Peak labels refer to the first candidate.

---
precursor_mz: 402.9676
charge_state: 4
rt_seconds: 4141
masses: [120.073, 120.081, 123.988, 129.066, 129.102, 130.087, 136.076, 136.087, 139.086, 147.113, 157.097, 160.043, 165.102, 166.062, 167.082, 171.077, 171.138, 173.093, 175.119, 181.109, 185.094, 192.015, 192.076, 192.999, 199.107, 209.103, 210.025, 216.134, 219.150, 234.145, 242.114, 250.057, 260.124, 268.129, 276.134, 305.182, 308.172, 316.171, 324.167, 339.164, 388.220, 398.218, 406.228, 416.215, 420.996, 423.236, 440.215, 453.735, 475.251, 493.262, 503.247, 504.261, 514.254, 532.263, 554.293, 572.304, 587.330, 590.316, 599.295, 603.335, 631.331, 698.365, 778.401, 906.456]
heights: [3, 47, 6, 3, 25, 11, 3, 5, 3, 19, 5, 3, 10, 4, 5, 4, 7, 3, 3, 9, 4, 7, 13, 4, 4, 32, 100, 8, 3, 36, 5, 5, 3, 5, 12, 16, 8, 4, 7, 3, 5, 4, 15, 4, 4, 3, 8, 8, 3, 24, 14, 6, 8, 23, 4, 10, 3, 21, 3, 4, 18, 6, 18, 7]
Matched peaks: 120.081 -> imm. F, 234.145 -> y2, 209.103 -> b2, 129.102 -> y1-H2O, 493.262 -> y5, 532.263 -> b5, 590.316 -> y6, 147.113 -> y1, 778.401 -> b7, 631.331 -> b6, 305.182 -> y3, 406.228 -> y4, 276.134 -> int FQ, 130.087 -> y1-NH3, 572.304 -> y6-H2O, 181.109 -> a2, 453.735 -> b8 2+, 514.254 -> b5-H2O, 216.134 -> y2-H2O, 308.172 -> b3, 906.456 -> b8, 324.167 -> int HVS, 157.097 -> int PS-CO, 167.082 -> int PS-H2O, 242.114 -> int STA-H2O, 388.220 -> y4-H2O, 316.171 -> b6 2+, 185.094 -> int PS, 603.335 -> a6, 423.236 -> int VSHV, 173.093 -> int TA, 260.124 -> int STA, 475.251 -> y5-H2O
Assignment: AHVSHVFQLPSTASK (firm, 99%)
Modified residues: none
Mass error: -0.4 ppm
Cleavages seen: 12 of 14
Protein: Uncharacterized protein (LtaPh_2706400, A0A640KK59)
Residues: 462-476
Order not fixed by the main ion series: A1-H2, S4-H5

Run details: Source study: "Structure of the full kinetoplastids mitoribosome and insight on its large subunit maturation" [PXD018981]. Species in the dataset: Leishmania tarentolae and Trypanosoma cruzi cruzi. Digestion was done with trypsin. Instrument | Q Exactive.